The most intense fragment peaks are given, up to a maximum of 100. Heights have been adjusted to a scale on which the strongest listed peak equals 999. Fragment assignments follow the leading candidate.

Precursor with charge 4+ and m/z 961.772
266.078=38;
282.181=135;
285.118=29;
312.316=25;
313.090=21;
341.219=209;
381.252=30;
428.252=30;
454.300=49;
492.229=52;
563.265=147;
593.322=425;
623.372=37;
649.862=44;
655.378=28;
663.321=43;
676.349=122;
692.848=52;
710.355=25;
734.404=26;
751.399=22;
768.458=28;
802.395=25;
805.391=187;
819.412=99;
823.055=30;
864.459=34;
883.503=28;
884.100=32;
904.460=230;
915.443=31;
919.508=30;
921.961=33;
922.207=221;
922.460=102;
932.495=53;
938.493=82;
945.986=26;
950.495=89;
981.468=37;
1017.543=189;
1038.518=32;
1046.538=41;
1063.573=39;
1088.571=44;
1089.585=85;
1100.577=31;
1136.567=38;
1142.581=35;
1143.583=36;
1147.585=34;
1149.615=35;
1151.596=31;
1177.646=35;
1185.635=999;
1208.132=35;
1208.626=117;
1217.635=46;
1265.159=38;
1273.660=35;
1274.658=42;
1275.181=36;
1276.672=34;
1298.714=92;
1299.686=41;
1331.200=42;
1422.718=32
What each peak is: 492.23 y4, 563.27 y5, 676.35 y6, 805.39 y7, 904.46 y8, 1017.54 y9, 1088.57 y10, 1185.64 y11, 593.32 y11²⁺, 1298.71 y12, 649.86 y12²⁺, 341.22 b3, 454.30 b4, 655.38 b6, 768.46 b7, 1142.58 b10, 1273.66 b23²⁺, 1100.58 b20-H2O²⁺, 1208.13 b22-H2O²⁺, 1208.63 b22-NH3²⁺, 1265.16 b23-NH3²⁺, 282.18 int LPA, 428.25 int NIIS, 623.37 int PAIVEL, 1143.58 b10+i
Putative peptide: LNIISNLDC(+57.02)VNQVIGVHQLSQSLLPAIVELAEDTK
ID confidence: strong, 90%
Mods: carbamidomethylation on C9 | Theoretical neutral mass: 3843.0452 Da | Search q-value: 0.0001 | Organism: Nematostella vectensis | Neutral mass: 3843.059 Da | Order taken from the database: L1-I3, S5-N6, D8-V10, N11-L23, E32-K35

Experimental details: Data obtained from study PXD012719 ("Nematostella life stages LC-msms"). Sample organism: Nematostella vectensis. Proteins were digested with trypsin. Instrument = Q Exactive; fragmentation = HCD.